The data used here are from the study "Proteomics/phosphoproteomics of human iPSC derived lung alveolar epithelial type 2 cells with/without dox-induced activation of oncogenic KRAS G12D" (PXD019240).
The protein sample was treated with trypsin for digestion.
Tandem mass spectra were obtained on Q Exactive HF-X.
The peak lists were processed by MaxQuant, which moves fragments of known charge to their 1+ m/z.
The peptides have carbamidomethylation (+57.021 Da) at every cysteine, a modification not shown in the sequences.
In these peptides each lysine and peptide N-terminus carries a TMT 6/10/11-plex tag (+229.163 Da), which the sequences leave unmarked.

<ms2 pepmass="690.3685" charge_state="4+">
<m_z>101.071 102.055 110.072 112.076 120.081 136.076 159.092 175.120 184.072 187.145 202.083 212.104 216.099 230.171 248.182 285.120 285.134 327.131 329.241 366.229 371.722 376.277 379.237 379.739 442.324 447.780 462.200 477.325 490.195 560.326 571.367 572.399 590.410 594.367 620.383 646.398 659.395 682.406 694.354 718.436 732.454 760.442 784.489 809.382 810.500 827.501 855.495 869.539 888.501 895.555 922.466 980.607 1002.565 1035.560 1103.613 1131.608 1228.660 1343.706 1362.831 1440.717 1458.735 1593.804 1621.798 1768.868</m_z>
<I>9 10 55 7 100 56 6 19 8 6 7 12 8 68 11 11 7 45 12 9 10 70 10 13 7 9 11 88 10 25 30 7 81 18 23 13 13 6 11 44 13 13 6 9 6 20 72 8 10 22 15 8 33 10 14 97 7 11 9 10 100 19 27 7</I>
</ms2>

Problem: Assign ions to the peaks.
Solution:
y1: 376.277
y2: 477.325
y3: 590.410
b1: 329.241
b2: 442.324
b3: 571.367
b4: 718.436
b5: 855.495
b6: 1002.565
b7: 1131.608
b8: 1228.660
y3-H2O: 572.399
b10-NH3: 1440.717
a5: 827.501
a7: 1103.613
internal-NS-H2O: 184.072
internal-NS: 202.083
internal-PN: 212.104
internal-TN: 216.099
internal-FH: 285.134
internal-PND: 327.131
internal-PNDY: 490.195
immonium E: 102.055
immonium H: 110.072
immonium F: 120.081
immonium Y: 136.076
intact tag: 230.171

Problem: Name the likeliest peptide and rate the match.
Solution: VLEFHFEPNDYFTNSVLTK, very strong, 99%